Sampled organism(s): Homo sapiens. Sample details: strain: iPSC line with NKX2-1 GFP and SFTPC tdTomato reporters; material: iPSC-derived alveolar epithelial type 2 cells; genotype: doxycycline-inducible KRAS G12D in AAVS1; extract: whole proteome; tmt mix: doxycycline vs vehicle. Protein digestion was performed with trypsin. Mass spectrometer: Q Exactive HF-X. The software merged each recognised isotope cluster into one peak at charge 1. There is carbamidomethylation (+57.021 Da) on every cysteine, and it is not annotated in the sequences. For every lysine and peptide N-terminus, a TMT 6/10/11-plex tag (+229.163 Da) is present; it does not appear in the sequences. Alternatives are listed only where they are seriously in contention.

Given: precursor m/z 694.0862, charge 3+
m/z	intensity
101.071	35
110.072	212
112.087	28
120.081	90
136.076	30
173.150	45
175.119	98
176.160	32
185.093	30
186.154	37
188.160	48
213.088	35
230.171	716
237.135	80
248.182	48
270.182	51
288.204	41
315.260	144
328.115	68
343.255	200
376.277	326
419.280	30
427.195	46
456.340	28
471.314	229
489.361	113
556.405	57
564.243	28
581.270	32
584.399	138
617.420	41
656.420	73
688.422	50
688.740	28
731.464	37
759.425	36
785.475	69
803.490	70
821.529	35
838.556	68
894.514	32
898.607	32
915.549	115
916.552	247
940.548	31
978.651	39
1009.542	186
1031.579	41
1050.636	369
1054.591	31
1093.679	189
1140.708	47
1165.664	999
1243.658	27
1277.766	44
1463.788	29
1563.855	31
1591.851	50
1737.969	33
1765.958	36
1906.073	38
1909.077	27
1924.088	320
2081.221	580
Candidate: LLEAFHNQGPVIKR (0.99)
Molecular formula: C90[13C]8H160N24[15N]2O23; Calculated mass: 2079.2359 Da; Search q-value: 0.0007; From protein: Small ribosomal subunit protein uS7m (MRPS7, Q9Y2R9); Location: 209-222; Taxon: Homo sapiens; Residues whose order the peaks leave open: E3-A4, G9-K13
Annotation:
101.071	35	imm(Q)
110.072	212	imm(H)
112.087	28	imm(R-NH3)
120.081	90	imm(F)
136.076	30	?
173.150	45	?
175.119	98	y1
176.160	32	?
185.093	30	?
186.154	37	?
188.160	48	?
213.088	35	?
230.171	716	whole tag
237.135	80	?
248.182	48	?
270.182	51	?
288.204	41	?
315.260	144	a1
328.115	68	?
343.255	200	b1
376.277	326	?
419.280	30	?
427.195	46	?
456.340	28	b2
471.314	229	?
489.361	113	?
556.405	57	?
564.243	28	?
581.270	32	?
584.399	138	?
617.420	41	?
656.420	73	b4
688.422	50	?
688.740	28	?
731.464	37	?
759.425	36	?
785.475	69	b5-H2O
803.490	70	b5
821.529	35	?
838.556	68	?
894.514	32	?
898.607	32	y6
915.549	115	?
916.552	247	?
940.548	31	b6
978.651	39	?
1009.542	186	?
1031.579	41	?
1050.636	369	?
1054.591	31	b7
1093.679	189	?
1140.708	47	y8
1165.664	999	?
1243.658	27	?
1277.766	44	y9
1463.788	29	?
1563.855	31	?
1591.851	50	?
1737.969	33	?
1765.958	36	?
1906.073	38	?
1909.077	27	?
1924.088	320	?
2081.221	580	?